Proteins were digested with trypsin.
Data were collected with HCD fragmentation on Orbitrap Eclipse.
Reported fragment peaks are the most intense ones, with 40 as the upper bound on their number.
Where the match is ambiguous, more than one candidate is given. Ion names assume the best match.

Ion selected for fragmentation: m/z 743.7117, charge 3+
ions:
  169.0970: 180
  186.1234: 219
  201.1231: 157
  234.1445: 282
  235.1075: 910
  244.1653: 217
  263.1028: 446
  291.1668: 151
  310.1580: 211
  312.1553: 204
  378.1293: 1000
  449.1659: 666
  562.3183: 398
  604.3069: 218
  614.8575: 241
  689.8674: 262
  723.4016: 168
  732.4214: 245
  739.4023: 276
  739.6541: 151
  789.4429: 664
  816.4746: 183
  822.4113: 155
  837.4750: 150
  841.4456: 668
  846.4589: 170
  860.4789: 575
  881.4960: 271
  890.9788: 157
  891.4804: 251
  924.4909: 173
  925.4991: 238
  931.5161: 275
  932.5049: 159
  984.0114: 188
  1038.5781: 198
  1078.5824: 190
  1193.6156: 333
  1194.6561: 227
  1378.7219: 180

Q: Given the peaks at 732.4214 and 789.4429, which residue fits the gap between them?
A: The interval measures 57.0215 and matches glycine (G), residue mass 57.0215.

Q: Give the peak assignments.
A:
ion	m/z
y2	234.1445
y6	562.3183
y8	732.4214
y9	789.4429
y10	860.4789
y11	931.5161
y12	1078.5824
y13	1193.6156
y14	1378.7219
y14^2	689.8674
y15^2	739.4023
y17^2	841.4456
y18^2	890.9788
y20^2	984.0114
b2	263.1028
b3	378.1293
b4	449.1659
a2	235.1075
internal-IS	201.1231
y18^2 13C	891.4804

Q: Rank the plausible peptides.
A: DFDAVGFVK(cam)DFAAGGISAAVSK - highly likely

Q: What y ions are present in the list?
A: y2, y6, y8, y9, y10, y11, y12, y13, y14, y15, y17, y18 and y20.

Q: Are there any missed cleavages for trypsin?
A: It has none.